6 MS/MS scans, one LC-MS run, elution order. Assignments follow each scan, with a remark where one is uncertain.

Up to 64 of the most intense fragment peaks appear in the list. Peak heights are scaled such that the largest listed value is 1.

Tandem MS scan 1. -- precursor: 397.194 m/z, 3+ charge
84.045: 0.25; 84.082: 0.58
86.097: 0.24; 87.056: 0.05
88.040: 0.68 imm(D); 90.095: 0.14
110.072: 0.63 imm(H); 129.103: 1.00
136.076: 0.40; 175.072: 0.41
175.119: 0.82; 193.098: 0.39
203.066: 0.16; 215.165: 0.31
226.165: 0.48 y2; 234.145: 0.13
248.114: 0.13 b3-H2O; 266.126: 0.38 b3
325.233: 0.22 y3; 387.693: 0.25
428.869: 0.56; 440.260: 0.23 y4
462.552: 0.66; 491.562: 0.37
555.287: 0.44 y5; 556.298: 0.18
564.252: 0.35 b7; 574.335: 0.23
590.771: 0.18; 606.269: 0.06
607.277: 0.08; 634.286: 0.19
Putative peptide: GAHPSGGADDVAK[+8.0142] [high, 99%]
Molecular formula: C42[13C]6H76N14[15N]2O19
Observed mass: 1188.560 Da

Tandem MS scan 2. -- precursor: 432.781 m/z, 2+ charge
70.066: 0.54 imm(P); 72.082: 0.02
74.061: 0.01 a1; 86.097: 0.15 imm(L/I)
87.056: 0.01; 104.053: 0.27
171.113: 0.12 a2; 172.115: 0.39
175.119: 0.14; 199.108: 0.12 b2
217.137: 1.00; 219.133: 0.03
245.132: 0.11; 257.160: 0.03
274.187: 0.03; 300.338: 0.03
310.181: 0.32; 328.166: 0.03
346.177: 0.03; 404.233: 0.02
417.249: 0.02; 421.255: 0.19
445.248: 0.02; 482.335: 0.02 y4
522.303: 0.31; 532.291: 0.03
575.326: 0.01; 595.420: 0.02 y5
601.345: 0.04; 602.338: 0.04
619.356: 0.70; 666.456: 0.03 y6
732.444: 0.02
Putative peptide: TPALIALR[+10.0083] [very low, 15%]; else TPALIAIR[+10.0083] [very low, 15%]
Leucine and isoleucine cannot be told apart here.
Observed mass: 863.547 Da

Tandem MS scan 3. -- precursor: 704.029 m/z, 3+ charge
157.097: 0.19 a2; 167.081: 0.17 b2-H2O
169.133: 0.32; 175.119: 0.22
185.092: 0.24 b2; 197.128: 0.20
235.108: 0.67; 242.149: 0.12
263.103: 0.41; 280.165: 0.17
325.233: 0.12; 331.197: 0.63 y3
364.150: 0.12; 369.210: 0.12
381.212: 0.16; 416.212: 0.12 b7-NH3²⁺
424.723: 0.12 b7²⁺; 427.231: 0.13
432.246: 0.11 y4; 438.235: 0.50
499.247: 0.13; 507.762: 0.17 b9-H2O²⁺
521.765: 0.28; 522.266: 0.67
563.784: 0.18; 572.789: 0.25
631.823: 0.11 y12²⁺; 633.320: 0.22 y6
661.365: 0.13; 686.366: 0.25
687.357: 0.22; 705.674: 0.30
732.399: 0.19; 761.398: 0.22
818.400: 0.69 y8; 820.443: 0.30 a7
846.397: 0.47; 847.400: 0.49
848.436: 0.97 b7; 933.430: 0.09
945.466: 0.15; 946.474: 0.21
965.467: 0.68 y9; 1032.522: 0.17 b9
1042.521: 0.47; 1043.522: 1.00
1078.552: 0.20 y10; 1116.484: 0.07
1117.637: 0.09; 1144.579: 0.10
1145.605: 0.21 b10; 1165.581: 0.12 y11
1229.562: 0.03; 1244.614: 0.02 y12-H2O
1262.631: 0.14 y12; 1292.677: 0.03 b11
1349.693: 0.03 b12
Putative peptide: SPFR[+28.0313]FGQPSLFGQNSTPSK [medium, 80%]
Observed mass: 2109.065 Da

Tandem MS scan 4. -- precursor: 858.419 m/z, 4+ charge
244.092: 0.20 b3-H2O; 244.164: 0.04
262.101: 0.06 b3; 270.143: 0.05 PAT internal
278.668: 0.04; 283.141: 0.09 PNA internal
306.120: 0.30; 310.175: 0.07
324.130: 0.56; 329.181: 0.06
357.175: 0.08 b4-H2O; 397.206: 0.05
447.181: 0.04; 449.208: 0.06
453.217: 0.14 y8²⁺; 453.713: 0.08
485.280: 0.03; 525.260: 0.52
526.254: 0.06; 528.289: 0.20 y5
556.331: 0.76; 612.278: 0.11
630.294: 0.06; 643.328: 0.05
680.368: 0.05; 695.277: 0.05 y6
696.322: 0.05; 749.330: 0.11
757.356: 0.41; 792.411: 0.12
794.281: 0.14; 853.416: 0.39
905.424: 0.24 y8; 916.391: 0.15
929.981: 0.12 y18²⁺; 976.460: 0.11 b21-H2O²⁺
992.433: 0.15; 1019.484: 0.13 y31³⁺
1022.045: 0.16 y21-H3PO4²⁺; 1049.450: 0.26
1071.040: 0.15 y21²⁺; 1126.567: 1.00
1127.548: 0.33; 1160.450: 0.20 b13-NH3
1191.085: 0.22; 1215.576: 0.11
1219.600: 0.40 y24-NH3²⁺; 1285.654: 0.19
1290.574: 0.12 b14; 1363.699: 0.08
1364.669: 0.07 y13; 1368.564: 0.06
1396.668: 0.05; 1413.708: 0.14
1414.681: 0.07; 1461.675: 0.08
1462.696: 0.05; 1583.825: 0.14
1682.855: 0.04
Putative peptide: SSSLPSASGDSSNLPNAPATKPSIASTPLS[+79.9663]PQAGR [low, 60%]
Observed mass: 3429.647 Da

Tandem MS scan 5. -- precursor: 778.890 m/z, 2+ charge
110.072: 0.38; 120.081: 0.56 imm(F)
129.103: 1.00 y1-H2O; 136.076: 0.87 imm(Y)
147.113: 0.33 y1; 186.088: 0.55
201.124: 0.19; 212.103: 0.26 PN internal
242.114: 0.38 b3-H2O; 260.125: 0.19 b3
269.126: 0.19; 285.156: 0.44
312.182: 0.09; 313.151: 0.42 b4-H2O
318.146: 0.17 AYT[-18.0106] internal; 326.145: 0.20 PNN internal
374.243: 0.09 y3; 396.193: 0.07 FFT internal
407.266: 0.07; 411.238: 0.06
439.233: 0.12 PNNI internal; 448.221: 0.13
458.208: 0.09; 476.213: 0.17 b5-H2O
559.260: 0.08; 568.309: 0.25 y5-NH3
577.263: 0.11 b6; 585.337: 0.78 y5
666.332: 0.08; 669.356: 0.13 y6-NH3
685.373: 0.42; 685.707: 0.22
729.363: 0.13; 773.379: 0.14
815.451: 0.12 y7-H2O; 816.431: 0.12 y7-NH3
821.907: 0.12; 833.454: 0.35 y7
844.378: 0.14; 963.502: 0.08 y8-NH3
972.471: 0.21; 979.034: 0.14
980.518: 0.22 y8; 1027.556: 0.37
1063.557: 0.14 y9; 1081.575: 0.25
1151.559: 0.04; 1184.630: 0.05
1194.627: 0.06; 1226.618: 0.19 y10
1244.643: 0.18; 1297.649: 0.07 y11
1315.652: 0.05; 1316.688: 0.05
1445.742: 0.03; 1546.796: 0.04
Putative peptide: TGTAYT[-18.0106]FFTPNNIK [low, 60%]; else T[-18.0106]GTAYTFFTPNNIK [very low, 5%]
Positional isomers that this scan does not fully resolve.
Observed mass: 1555.765 Da

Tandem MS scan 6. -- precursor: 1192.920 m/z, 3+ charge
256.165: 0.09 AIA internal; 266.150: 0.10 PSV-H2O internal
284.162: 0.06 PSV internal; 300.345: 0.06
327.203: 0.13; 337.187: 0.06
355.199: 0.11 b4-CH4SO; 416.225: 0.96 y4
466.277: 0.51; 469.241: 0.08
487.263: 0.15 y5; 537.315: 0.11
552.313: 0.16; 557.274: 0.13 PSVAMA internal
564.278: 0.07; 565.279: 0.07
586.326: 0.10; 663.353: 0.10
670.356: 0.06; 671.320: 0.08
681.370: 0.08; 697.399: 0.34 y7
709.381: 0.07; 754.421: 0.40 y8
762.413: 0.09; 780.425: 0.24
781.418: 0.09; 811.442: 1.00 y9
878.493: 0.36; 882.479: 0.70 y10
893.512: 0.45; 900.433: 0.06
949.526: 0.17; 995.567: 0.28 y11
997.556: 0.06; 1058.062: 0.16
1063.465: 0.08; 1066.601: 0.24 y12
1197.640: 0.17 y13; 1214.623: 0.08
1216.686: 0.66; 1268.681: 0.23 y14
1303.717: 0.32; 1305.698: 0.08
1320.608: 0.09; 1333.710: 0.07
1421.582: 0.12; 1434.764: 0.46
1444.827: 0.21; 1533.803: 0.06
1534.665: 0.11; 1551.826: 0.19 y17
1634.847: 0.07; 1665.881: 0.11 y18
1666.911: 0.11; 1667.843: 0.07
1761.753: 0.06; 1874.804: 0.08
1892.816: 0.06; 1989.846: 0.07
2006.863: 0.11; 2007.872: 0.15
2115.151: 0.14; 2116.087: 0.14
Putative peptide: LASM[+15.9949]LDSDTEGEGDIGSTINPSVAMAIAGGPLAPGSR picked at isotope +3 [medium, 80%]; else LASMLDSDTEGEGDIGSTINP[+15.9949]SVAMAIAGGPLAPGSR picked at isotope +3 [very low, 10%]
Positional isomers that this scan does not fully resolve.
Observed mass: 3575.738 Da (M+3 peak)

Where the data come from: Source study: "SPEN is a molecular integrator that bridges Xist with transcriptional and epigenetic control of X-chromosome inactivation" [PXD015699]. Species: Mus musculus. The sample: material: nuclear extract; extract: GFP-trap immunoprecipitate. Digestion: trypsin. Setup: Q Exactive HF-X, HCD.